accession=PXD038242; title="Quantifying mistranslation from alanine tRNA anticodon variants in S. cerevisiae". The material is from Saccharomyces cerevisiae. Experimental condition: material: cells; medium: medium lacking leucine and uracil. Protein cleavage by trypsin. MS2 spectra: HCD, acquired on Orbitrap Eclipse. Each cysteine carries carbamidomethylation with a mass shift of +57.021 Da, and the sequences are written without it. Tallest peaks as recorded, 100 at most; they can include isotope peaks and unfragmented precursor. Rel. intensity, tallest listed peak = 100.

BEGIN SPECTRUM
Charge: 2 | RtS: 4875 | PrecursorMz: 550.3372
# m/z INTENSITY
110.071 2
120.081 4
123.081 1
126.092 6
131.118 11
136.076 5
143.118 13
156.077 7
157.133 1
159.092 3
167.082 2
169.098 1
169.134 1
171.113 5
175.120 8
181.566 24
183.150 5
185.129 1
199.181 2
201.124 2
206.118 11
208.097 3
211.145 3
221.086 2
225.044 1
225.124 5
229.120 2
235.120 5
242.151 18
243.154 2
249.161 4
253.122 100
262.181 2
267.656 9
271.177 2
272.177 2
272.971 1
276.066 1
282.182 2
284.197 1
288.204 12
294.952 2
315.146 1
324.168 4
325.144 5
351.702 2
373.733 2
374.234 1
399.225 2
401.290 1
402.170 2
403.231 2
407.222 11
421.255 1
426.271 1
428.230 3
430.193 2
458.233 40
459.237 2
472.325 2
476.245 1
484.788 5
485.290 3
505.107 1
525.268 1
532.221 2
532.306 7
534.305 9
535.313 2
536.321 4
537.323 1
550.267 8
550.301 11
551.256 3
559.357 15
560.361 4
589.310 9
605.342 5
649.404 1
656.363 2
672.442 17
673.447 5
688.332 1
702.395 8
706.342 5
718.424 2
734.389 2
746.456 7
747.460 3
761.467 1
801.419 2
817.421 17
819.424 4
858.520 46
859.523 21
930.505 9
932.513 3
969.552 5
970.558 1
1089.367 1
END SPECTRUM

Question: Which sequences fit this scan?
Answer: LQWLSALIR
Chance of being right: 0.99

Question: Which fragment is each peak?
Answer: 159.092 immonium W, 175.120 y1, 225.124 b2-17, 242.151 b2, 243.154 b2 13C, 271.177 y2-17, 288.204 y2, 401.290 y3, 421.255 y7-17(2+), 428.230 b3, 472.325 y4, 484.788 y8-18(2+), 485.290 y8-18(2+) 13C, 559.357 y5, 560.361 y5 13C, 672.442 y6, 673.447 y6 13C, 858.520 y7, 859.523 y7 13C, 969.552 y8-17, 970.558 y8-17 13C